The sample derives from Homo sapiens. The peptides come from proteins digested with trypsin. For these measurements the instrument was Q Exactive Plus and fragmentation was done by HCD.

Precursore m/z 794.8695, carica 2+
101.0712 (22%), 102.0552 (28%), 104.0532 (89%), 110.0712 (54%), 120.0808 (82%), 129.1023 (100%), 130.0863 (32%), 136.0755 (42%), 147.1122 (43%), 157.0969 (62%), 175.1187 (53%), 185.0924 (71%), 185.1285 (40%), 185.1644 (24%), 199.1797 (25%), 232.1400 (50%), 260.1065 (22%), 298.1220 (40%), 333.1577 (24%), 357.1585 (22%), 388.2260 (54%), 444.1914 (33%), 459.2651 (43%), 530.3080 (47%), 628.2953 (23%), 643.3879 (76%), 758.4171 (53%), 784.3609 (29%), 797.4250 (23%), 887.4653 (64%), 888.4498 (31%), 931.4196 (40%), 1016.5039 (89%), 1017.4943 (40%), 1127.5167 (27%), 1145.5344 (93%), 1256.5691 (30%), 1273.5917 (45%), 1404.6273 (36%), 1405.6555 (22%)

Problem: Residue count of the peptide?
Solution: Residue count: 15.

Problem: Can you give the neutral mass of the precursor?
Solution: 1587.724 Da, calculated as (m/z − 1.00728) × 2.

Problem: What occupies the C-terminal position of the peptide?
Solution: Arginine [R].

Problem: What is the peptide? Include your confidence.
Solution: SPMQEEEDLAAGVGR [confident]

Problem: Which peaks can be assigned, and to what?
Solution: 101.0712 imm Q, 102.0552 imm E, 104.0532 imm M, 157.0969 a2, 175.1187 y1, 185.0924 b2, 185.1285 int(LA), 232.1400 y2, 260.1065 int(MQ), 298.1220 b3-H2O, 357.1585 int(PMQ), 388.2260 y4, 444.1914 b4, 459.2651 y5, 530.3080 y6, 628.2953 y12-H2O 2+, 643.3879 y7, 758.4171 y8, 887.4653 y9, 1016.5039 y10, 1127.5167 y11-H2O, 1145.5344 y11, 1256.5691 y12-NH3, 1273.5917 y12, 1404.6273 y13

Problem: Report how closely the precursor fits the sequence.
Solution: Error +2.9 ppm vs. calculated m/z 794.8672.

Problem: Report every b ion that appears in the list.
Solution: b2 and b4.